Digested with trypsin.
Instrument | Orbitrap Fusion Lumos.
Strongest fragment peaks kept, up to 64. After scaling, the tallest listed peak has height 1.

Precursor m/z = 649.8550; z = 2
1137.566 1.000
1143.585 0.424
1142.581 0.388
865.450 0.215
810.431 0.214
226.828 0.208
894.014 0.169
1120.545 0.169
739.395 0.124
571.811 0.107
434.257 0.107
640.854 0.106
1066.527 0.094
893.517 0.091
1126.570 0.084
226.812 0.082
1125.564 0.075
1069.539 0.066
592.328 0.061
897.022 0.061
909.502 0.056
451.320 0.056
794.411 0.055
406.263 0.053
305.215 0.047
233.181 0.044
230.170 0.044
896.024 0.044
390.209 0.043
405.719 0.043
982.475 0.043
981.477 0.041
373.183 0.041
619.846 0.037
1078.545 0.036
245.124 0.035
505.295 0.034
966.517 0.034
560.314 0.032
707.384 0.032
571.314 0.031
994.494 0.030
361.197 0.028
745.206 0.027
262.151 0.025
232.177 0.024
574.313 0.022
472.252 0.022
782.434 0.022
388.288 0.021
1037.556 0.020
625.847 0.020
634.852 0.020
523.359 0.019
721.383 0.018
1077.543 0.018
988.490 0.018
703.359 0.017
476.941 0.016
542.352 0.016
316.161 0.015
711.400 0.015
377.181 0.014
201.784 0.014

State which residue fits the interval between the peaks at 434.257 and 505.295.
They sit 71.038 apart, and that matches alanine (A) (residue mass 71.037).

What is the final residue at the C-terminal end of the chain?
R = arginine.

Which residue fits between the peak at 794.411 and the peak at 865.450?
That is a gap of 71.039, so it matches alanine (A) (residue mass 71.037).

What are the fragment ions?
y2+ +SR: 262.151
y4+ +GA: 390.209
y6+ +AV: 560.314
y7+ +F: 707.384
y8+ +S: 794.411
y9+ +A: 865.450
b1+ +[TMTpro]-E: 434.257
b2+ +A: 505.295
b3+ +S: 592.328
b4+ +F: 739.395
b5+ +A: 810.431
b6+ +V: 909.502
b7+ +G: 966.517
b8+ +A: 1037.556
y2-NH3+: 245.124
y3-NH3+: 316.161
y4-NH3+: 373.183
y5-NH3+: 472.252
b3-H2O+: 574.313
b4-H2O+: 721.383
a1+: 406.263
a4+: 711.400
a5+: 782.434
prec-H2O++: 640.854
internal-ASFA: 377.181
whole tag: 305.215

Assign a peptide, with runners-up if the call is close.
[TMTpro]-EASFAVGASR - firm, 99%

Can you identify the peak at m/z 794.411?
mz=794.411; ion=y8+; description=the last 8 residues (SFAVGASR), charge 1+

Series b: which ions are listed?
b1, b2, b3, b4, b5, b6, b7 and b8.